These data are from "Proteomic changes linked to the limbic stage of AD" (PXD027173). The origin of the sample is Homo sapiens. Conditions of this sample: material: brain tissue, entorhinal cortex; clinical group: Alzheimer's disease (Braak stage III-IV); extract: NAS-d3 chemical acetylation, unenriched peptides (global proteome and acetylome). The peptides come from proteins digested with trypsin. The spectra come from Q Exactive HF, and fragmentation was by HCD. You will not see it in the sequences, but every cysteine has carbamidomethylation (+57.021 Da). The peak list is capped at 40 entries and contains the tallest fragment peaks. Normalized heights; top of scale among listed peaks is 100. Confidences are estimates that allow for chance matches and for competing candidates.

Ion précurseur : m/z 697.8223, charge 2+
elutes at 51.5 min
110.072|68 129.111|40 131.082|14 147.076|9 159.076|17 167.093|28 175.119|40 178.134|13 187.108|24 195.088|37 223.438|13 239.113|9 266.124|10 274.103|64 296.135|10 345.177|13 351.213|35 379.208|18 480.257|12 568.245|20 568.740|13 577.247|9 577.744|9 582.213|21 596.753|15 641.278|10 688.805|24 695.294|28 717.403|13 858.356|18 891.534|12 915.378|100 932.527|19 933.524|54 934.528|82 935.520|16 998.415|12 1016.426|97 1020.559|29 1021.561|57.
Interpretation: LAGHTGYLSCCR
Posterior probability: 0.99
Modifications: only the fixed ones
Chemical formula: C57H91N19O18S2
Precursor error: +5.0 ppm
Backbone bonds with an ion: 8 of 11
Protein match: Guanine nucleotide-binding protein G(I)/G(S)/G(T) subunit beta-1 (GNB1, P62873)
Position in protein: 139-150
Specificity: one end was not made by the enzyme
Stretches of unproven order: A2-G3, S9-C11
Identified fragments: 110.072 imm. H, 131.082 int TG-CO, 159.076 int TG, 167.093 int GH-CO, 175.119 y1, 195.088 int GH, 239.113 int HT, 266.124 int AGH, 296.135 int GHT, 351.213 a4, 379.208 b4, 480.257 b5, 568.245 y9-H2O^2, 568.740 y9-NH3^2, 577.247 y9^2, 577.744 y9^2+i, 582.213 y4, 596.753 y10-H2O^2, 641.278 y11^2, 688.805 precursor-H2O^2, 695.294 y5, 858.356 y6, 915.378 y7, 998.415 y8-H2O, 1016.426 y8